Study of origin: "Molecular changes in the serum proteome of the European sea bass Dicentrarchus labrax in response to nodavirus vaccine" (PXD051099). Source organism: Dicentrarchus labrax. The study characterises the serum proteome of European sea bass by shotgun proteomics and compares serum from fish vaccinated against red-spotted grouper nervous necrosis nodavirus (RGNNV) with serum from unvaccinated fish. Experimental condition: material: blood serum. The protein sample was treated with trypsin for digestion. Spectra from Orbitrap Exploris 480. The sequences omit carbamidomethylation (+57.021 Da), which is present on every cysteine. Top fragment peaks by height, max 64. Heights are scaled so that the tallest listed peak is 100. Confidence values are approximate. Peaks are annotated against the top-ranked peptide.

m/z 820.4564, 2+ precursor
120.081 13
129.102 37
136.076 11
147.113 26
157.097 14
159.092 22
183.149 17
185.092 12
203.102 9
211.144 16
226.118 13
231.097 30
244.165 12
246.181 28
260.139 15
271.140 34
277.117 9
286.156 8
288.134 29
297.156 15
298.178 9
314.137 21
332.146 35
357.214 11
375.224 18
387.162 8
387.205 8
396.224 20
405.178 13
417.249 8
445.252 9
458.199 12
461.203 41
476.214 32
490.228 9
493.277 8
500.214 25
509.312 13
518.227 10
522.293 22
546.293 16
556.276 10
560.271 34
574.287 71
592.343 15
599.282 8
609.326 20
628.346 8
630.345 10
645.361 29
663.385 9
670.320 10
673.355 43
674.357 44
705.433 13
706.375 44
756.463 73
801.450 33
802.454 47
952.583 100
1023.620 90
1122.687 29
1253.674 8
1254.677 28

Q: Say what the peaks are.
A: 129.102 y1-18, 147.113 y1, 159.092 W immonium, 203.102 a2, 231.097 b2, 297.156 internal-PQA, 314.137 b3-18, 332.146 b3, 387.205 internal-TWV, 396.224 internal-VPQA, 490.228 a4, 493.277 internal-PVPQA, 500.214 b4-18, 509.312 internal-PQAVI, 518.227 b4, 592.343 internal-PVPQAV, 599.282 b5-18, 670.320 b6-18, 756.463 y7, 952.583 y9, 1023.620 y10, 1122.687 y11

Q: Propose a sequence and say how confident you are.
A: TETWVAPVPQAVITK (99%)